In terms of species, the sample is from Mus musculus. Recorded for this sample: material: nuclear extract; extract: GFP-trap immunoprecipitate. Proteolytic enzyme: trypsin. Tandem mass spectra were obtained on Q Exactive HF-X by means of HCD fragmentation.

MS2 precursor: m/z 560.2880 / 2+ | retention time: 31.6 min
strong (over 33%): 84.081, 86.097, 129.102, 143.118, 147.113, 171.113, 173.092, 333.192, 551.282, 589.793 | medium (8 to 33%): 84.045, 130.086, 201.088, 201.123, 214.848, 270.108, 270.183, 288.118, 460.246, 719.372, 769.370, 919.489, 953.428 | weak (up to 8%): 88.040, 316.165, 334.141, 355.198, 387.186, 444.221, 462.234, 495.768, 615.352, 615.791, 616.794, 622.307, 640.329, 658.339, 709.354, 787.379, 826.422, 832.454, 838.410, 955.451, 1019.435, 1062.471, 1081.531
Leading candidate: EASLKEEWK
Reliability: 99%
Modified residues: none | Error: +0.6 ppm | Intensity explained: 72% | Bonds covered: 7 of 8 | Residues whose order the peaks leave open: K5-E6
Fragment ions:
mz,ion
147.113,y(1)
333.192,y(2)
462.234,y(3)
719.372,y(5)
832.454,y(6)
919.489,y(7)
460.246,y(7)++
495.768,y(8)++
201.088,b(2)
288.118,b(3)
658.339,b(6)
787.379,b(7)
129.102,y(1)-H2O
130.086,y(1)-NH3
316.165,y(2)-NH3
444.221,y(3)-H2O
270.108,b(3)-H2O
640.329,b(6)-H2O
769.370,b(7)-H2O
955.451,b(8)-H2O
173.092,a(2)
551.282,p-H2O++
201.123,internal SL
387.186,internal KEE
84.045,imm(E-H2O)
84.081,imm(K-NH3)
86.097,imm(L/I)